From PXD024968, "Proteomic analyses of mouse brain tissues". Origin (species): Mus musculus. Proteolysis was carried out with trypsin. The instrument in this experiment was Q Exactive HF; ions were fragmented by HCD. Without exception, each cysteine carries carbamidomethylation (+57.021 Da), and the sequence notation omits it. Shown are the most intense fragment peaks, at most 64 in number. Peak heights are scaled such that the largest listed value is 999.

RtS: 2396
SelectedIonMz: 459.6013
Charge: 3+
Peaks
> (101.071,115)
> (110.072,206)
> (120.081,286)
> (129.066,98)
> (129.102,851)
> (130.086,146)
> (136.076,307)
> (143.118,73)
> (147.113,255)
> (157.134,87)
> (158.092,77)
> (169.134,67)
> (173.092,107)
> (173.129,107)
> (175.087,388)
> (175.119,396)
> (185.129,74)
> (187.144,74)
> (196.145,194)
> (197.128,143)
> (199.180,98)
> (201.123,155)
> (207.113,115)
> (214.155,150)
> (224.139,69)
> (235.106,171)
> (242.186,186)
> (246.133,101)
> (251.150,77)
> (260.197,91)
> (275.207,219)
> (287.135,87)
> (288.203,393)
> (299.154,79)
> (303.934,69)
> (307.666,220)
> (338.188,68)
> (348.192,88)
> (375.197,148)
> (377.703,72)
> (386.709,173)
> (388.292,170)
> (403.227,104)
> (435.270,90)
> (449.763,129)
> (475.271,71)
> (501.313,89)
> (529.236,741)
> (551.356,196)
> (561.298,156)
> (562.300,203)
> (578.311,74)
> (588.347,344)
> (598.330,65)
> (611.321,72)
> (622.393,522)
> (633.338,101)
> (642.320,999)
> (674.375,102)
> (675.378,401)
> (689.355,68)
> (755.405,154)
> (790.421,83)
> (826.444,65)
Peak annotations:
147.113  y1
275.207  y2
388.292  y3
551.356  y4
622.393  y5
529.236  b5
642.320  b6
755.405  b7
826.444  b8
129.102  y1-H2O
130.086  y1-NH3
348.192  internal-IAY
136.076  imm Y
Proposed sequence: GERADLIAYLKK (prob. 99%)
Mods: none
Chemical formula: C62H105N17O18
Precursor mass error: -0.2 ppm
Bond coverage: 7 of 11
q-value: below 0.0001
Protein: Cytochrome c, somatic (Cycs, P62897)
Protein positions: 90-101
Species: Mus musculus
Precursor neutral mass: 1375.782 Da